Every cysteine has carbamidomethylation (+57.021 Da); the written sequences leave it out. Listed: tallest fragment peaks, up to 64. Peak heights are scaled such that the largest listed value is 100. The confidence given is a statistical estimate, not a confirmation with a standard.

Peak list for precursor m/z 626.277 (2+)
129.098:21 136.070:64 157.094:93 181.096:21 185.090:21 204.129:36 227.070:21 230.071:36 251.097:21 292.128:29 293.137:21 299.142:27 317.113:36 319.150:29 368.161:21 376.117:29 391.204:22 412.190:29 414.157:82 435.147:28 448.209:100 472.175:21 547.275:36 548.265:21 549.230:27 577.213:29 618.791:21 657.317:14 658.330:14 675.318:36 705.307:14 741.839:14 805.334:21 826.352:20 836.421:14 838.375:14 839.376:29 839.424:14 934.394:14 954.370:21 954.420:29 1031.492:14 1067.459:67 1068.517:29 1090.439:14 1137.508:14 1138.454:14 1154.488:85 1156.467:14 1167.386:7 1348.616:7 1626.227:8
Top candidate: PSNDYQVEDGK - 0.99
Modified residues: none | Explained intensity: 43% | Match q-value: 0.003 | Measured neutral mass: 1250.539 Da | Residues whose order the peaks leave open: N3-D4, E8-D9, G10-K11
Marked peaks: [(448.209, "y(4)"), (157.094, "a(2)"), (1154.488, "y(10)"), (414.157, "b(4)"), (1067.459, "y(9)"), (204.129, "y(2)"), (547.275, "y(5)"), (675.318, "y(6)"), (577.213, "b(5)"), (549.230, "a(5)"), (185.090, "b(2)"), (657.317, "y(6)-H2O"), (838.375, "y(7)")]

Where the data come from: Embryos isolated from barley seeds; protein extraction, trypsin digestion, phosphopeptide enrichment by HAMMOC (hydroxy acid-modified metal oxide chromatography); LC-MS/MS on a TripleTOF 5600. Sample details: organism: Hordeum vulgare; material: seed embryo; extract: phosphopeptide enrichment (HAMMOC). The protease here was trypsin. Instrument used: TripleTOF 5600.